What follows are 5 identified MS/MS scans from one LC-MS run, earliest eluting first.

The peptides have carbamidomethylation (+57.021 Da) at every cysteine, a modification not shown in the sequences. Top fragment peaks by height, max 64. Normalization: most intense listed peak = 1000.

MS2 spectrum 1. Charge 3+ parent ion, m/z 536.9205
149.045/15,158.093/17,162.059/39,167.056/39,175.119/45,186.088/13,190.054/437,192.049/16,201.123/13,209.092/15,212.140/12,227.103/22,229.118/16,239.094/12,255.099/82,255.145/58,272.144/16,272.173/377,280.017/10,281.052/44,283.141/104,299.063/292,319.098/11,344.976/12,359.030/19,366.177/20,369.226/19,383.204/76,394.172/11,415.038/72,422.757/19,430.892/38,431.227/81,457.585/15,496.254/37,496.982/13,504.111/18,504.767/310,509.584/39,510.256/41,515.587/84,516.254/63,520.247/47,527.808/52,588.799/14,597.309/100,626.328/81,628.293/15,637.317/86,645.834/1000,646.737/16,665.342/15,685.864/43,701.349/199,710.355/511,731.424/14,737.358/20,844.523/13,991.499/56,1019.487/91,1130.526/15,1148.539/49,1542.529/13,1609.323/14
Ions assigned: y1-NH3 158.09; a1 162.06; y1 175.12; int GQ 186.09; b1 190.05; int EP-H2O 209.09; int EP 227.10; b2-CH4SO 255.10; y2-NH3 255.15; y2 272.17; int PGQ 283.14; b2 319.10; y3-H2O 383.20; y11+++ 430.89; y8-NH3++ 496.25; y8++ 504.77; parent-CH4SO+++ 515.59; y10-NH3++ 588.80; y10++ 597.31; y5 626.33; y11-NH3++ 637.32; y11++ 645.83; int PGQPRE 665.34; y12-H2O++ 701.35; y12++ 710.36; y6-H2O 737.36; y8-NH3 991.50
Top hit: [Acetyl]-M[Oxidation]EPGQPREPQEPR (high)
Protein's organism: Homo sapiens

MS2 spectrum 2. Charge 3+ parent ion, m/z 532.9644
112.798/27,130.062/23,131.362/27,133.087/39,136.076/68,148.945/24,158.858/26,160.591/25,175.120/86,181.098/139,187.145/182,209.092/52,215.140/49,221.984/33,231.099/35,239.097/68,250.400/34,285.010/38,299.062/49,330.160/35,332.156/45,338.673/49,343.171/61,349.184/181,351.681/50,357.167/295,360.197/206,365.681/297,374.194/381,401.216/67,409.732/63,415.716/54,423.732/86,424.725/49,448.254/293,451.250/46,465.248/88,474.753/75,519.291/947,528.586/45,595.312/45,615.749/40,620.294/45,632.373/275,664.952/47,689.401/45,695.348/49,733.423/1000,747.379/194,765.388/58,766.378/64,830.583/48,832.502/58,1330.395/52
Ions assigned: y1 175.12; int TI-CO 187.15; b2-H2O 209.09; int TI 215.14; y3-NH3 332.16; b6-H2O++ 338.67; y3 349.18; b7-H2O++ 374.19; b8-H2O++ 423.73; y4 448.25; y5 519.29; y6 632.37; y7 733.42; b7-H2O 747.38; b7 765.39
Top hit: [Acetyl]-SPKPQNAVTIAVSSR (high)
Protein's organism: Homo sapiens

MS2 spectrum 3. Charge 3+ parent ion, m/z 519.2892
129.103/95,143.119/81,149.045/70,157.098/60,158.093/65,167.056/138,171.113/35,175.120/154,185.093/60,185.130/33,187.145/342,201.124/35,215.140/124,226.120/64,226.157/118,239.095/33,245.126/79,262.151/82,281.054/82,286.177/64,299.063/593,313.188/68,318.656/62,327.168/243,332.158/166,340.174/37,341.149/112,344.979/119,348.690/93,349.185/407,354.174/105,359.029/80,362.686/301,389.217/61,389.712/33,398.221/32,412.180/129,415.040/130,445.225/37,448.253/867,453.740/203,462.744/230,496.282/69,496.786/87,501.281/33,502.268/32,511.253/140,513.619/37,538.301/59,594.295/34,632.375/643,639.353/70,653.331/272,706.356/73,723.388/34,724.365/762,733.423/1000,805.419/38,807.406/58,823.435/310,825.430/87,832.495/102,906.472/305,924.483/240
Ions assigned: int AV-CO 143.12; b3++ 157.10; y1-NH3 158.09; int AV 171.11; y1 175.12; b2 185.09; int IA 185.13; int TI-CO 187.15; int VT 201.12; int TI 215.14; int PQ 226.12; int PK 226.16; y2-NH3 245.13; y2 262.15; int TIA 286.18; b3 313.19; b6-NH3++ 318.66; b6++ 327.17; y3-NH3 332.16; int PQN[Deamidated] 341.15; y3 349.19; b7-NH3++ 354.17; b7++ 362.69; y4 448.25; b9-H2O++ 453.74; b9++ 462.74; y5-H2O 501.28; y5-NH3 502.27; int PQN[Deamidated]AV 511.25; b5 538.30; y6 632.38; b6 653.33; b7-H2O 706.36; b7 724.37; y7 733.42; b8-H2O 805.42; b8 823.44; y8 832.50; b9-H2O 906.47; b9 924.48
Top hit: SPKPQN[Deamidated]AVTIAVSSR (fairly high)
Protein's organism: Homo sapiens

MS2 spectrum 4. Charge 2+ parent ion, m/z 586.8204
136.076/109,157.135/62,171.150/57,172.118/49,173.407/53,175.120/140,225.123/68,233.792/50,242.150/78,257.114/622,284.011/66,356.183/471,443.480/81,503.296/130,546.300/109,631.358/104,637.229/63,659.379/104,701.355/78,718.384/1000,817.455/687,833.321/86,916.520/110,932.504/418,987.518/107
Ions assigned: y1 175.12; int QL 242.15; b2 257.11; b3 356.18; y4 503.30; y5 631.36; y6-NH3 701.36; y6 718.38; y7 817.46; y8 916.52
Top hit: [Acetyl]-DVVVSQSQLR (high)
Protein's organism: Homo sapiens

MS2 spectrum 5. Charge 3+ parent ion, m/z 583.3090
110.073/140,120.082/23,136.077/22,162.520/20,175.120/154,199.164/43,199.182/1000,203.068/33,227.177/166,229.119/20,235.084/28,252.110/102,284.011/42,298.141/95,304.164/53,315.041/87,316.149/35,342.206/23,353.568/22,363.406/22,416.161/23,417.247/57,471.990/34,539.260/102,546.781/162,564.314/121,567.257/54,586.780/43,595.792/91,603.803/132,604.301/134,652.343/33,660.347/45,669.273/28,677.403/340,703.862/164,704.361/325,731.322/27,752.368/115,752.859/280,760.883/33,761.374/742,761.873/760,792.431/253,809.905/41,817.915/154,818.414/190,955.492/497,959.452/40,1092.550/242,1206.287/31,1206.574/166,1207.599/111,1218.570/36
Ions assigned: imm. H 110.07; imm. F 120.08; imm. Y 136.08; y1 175.12; a2 199.18; int N[Deamidated]S 203.07; b2 227.18; int IN[Deamidated] 229.12; int NH 252.11; y2 304.16; b3 342.21; int HYD 416.16; y3 417.25; y8++ 546.78; y4 564.31; y9++ 603.80; y9++ isotope 604.30; y10++ 660.35; y5 677.40; y11++ 703.86; y12-H2O++ 752.37; y12-NH3++ 752.86; y12++ 761.37; y12++ isotope 761.87; y6 792.43; y13++ 817.92; y13++ isotope 818.41; y7 955.49; y8 1092.55
Top hit: LIN[Deamidated]SINHYDLFIER (high)
Protein's organism: Homo sapiens

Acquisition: The sample was taken from Homo sapiens. Cleavage enzyme: trypsin. Fragmentation was done with HCD.